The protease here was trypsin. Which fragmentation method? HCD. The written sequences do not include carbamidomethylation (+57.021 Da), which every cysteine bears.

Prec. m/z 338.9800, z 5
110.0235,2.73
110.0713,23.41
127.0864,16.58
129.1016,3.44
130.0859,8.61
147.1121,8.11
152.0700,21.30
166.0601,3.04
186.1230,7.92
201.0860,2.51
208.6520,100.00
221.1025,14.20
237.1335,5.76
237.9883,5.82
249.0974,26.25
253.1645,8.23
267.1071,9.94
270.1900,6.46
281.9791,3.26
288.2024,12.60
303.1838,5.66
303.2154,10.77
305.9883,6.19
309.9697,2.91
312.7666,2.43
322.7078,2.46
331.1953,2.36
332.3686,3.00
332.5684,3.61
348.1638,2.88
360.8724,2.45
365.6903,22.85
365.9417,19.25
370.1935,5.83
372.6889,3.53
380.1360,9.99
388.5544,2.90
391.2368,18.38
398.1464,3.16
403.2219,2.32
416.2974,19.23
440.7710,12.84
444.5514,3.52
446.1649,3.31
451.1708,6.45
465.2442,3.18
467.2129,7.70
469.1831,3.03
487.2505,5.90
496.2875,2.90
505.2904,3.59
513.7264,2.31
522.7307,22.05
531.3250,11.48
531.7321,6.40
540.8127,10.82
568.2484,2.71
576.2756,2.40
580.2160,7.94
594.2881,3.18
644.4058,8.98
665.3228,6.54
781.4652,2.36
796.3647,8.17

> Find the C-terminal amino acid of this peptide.
K (lysine).

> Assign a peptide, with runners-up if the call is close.
NVEHMAEVHIDIRK (firm)

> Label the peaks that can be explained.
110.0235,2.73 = ?
110.0713,23.41 = Imm-H
127.0864,16.58 = ?
129.1016,3.44 = y1-H2O
130.0859,8.61 = y1-NH3
147.1121,8.11 = y1
152.0700,21.30 = ?
166.0601,3.04 = ?
186.1230,7.92 = a2
201.0860,2.51 = int. AE
208.6520,100.00 = y3++
221.1025,14.20 = ?
237.1335,5.76 = int. VH
237.9883,5.82 = ?
249.0974,26.25 = int. EH-H2O
253.1645,8.23 = ?
267.1071,9.94 = int. EH
270.1900,6.46 = int. IR
281.9791,3.26 = ?
288.2024,12.60 = ?
303.1838,5.66 = ?
303.2154,10.77 = y2
305.9883,6.19 = ?
309.9697,2.91 = ?
312.7666,2.43 = ?
322.7078,2.46 = y5++
331.1953,2.36 = ?
332.3686,3.00 = ?
332.5684,3.61 = ?
348.1638,2.88 = ?
360.8724,2.45 = y9+++
365.6903,22.85 = ?
365.9417,19.25 = ?
370.1935,5.83 = ?
372.6889,3.53 = ?
380.1360,9.99 = int. EHM-H2O
388.5544,2.90 = ?
391.2368,18.38 = y6++
398.1464,3.16 = int. EHM
403.2219,2.32 = ?
416.2974,19.23 = y3
440.7710,12.84 = y7++
444.5514,3.52 = ?
446.1649,3.31 = ?
451.1708,6.45 = ?
465.2442,3.18 = int. VHID
467.2129,7.70 = ?
469.1831,3.03 = int. EHMA
487.2505,5.90 = ?
496.2875,2.90 = y8-H2O++
505.2904,3.59 = y8++
513.7264,2.31 = ?
522.7307,22.05 = ?
531.3250,11.48 = y4
531.7321,6.40 = ?
540.8127,10.82 = y9++
568.2484,2.71 = ?
576.2756,2.40 = ?
580.2160,7.94 = ?
594.2881,3.18 = ?
644.4058,8.98 = y5
665.3228,6.54 = ?
781.4652,2.36 = y6
796.3647,8.17 = ?

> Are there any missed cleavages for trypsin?
The missed-cleavage count is 1, with no cut after R13.

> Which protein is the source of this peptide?
Checkpoint protein HUS1 (HUS1, O60921), residues 223 to 236.

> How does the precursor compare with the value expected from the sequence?
Against the calculated m/z of 338.9797, the error is +0.9 ppm.

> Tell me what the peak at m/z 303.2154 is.
The annotation at m/z 303.2154 is y2, which stands for the last 2 residues (RK), charge 1+.